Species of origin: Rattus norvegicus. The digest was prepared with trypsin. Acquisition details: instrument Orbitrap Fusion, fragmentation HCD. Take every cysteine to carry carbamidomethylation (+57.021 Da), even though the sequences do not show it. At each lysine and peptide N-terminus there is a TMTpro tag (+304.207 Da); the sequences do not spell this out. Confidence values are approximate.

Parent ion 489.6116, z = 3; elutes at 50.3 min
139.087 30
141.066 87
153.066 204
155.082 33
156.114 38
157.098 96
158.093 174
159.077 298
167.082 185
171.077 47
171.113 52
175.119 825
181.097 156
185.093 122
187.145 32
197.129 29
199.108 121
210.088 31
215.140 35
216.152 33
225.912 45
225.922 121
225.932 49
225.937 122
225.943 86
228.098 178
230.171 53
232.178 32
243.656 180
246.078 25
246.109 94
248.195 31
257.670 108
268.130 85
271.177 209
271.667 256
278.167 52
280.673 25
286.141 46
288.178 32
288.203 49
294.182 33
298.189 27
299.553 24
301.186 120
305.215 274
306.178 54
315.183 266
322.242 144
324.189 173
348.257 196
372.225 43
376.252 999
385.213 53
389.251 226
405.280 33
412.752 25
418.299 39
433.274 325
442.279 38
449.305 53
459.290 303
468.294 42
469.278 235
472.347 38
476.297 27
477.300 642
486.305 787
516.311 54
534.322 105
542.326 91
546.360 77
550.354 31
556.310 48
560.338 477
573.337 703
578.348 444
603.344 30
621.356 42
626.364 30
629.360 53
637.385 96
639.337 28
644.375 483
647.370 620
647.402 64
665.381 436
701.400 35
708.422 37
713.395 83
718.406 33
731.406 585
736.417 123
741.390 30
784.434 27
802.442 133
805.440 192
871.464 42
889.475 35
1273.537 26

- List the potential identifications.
  ATTSASASPTLR
Conf.: 0.99

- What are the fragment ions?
  141.066 → internal SA-H2O
157.098 → internal SP-CO
158.093 → y1-NH3
159.077 → internal SA
167.082 → internal SP-H2O
171.113 → internal PT-CO
175.119 → y1
181.097 → internal PT-H2O
185.093 → internal SP
187.145 → internal TL-CO
197.129 → internal TL-H2O
199.108 → internal PT
215.140 → internal TL
228.098 → internal SAS-H2O
243.656 → y4++
246.109 → internal SAS
268.130 → internal SPT-H2O
271.177 → y2-NH3
278.167 → y5-H2O++
286.141 → internal SPT
288.203 → y2
305.215 → tag ion
348.257 → a1
372.225 → y3-NH3
376.252 → b1
389.251 → y3
449.305 → a2
459.290 → b2-H2O
468.294 → y4-H2O
469.278 → y4-NH3
477.300 → b2
486.305 → y4
550.354 → a3
556.310 → y5-NH3
560.338 → b3-H2O
573.337 → y5
578.348 → b3
626.364 → y6-H2O
637.385 → a4
644.375 → y6
647.370 → b4-H2O
665.381 → b4
708.422 → a5
713.395 → y7-H2O
718.406 → b5-H2O
731.406 → y7
736.417 → b5
784.434 → y8-H2O
802.442 → y8
805.440 → b6-H2O
871.464 → y9-H2O
889.475 → y9